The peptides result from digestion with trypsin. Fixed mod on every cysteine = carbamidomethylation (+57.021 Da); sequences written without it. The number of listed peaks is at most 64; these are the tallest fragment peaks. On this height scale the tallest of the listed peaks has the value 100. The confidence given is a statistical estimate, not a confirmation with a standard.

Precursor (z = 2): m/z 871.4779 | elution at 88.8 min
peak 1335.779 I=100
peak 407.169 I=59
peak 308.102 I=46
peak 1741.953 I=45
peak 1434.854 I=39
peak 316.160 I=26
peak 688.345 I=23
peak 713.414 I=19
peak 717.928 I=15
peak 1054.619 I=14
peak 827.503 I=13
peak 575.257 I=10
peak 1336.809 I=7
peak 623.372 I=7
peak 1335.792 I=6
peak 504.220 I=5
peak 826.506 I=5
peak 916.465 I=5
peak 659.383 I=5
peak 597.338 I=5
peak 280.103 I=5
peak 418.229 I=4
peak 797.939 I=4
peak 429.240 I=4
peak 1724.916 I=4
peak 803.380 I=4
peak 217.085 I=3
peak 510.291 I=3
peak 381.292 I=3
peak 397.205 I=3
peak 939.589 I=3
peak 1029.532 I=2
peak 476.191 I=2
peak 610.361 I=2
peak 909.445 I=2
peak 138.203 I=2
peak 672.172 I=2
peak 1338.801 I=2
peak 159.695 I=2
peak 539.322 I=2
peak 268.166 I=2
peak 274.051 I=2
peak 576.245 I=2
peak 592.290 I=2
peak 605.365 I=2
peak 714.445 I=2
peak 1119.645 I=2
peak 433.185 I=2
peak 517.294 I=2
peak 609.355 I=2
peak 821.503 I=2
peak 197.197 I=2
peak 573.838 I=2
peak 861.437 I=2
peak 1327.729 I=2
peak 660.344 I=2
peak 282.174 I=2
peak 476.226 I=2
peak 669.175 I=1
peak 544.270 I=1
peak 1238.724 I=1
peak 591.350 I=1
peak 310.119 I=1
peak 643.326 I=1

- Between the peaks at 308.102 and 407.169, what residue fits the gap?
  The gap is 99.067, which matches valine (V), residue mass 99.068.

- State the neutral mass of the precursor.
  A neutral mass of 1740.941 Da follows from (m/z − 1.00728) × 2.

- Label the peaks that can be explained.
  418.229 (y(4)); 517.294 (y(5)); 713.414 (y(7)); 826.506 (y(8)); 939.589 (y(9)); 1054.619 (y(10)); 1238.724 (y(12)); 1335.792 (y(13)); 1434.854 (y(14)); 717.928 (y(14)++); 797.939 (y(15)++); 308.102 (b(2)); 407.169 (b(3)); 504.220 (b(4)); 575.257 (b(5)); 688.345 (b(6)); 803.380 (b(7)); 916.465 (b(8)); 1029.532 (b(9)); 659.383 (y(13)-H2O++); 1741.953 (parent); 268.166 (int(VPA)); 397.205 (int(PAID)); 510.291 (int(PAIDI)); 623.372 (int(PAIDII))

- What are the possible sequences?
  1) FCVPAIDIIPVVEAAK (near certain, 99%)

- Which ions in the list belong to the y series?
  y4, y5, y7, y8, y9, y10, y12, y13, y14 and y15.

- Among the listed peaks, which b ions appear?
  b2, b3, b4, b5, b6, b7, b8 and b9.

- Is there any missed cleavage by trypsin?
  None present.

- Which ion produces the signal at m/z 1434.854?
  Ion y(14) is the peak at m/z 1434.854: the last 14 residues (VPAIDIIPVVEAAK), charge 1+.